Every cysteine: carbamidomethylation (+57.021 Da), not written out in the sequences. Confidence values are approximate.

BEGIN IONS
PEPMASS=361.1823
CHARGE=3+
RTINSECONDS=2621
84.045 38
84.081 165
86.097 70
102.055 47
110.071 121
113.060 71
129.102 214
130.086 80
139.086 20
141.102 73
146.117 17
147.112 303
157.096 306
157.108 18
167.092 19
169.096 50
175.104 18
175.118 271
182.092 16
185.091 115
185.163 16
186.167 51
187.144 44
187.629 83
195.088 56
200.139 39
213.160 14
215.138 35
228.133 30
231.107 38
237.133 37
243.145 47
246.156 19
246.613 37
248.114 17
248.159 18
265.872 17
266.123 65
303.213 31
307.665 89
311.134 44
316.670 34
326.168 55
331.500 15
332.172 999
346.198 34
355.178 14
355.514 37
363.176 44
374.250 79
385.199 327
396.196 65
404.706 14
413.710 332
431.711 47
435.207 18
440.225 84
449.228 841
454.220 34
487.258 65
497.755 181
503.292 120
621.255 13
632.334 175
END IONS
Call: SPAGHEEAKR [confident, 99%]
Modifications: none | Formula: C44H72N16O16 | Theoretical neutral mass: 1080.5312 Da | Precursor mass error: -5.7 ppm | Matched intensity: 76% | Backbone bonds with an ion: 9 of 9
Peak annotations:
- y1, 175.118
- y2, 303.213
- y3, 374.250
- y3^2+, 187.629
- y4, 503.292
- y5, 632.334
- y5^2+, 316.670
- y6^2+, 385.199
- y7^2+, 413.710
- y8^2+, 449.228
- y9^2+, 497.755
- y9^3+, 332.172
- b2, 185.091
- b9^2+, 454.220
- y1-H2O, 157.108
- y4-H2O^2+, 243.145
- y5-H2O^2+, 307.665
- y7-H2O^2+, 404.706
- y8-H2O^2+, 440.225
- a2, 157.096
- a3, 228.133
- parent-H2O^3+, 355.178
- int PA-CO, 141.102
- int GH-CO, 167.092
- int PA, 169.096
- int GH, 195.088
- int AK, 200.139
- int AGH, 266.123
- int PAGH, 363.176
- immonium E-H2O, 84.045
- immonium K-NH3, 84.081
- immonium E, 102.055
- immonium H, 110.071

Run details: Organism(s): Homo sapiens. These are HCD spectra.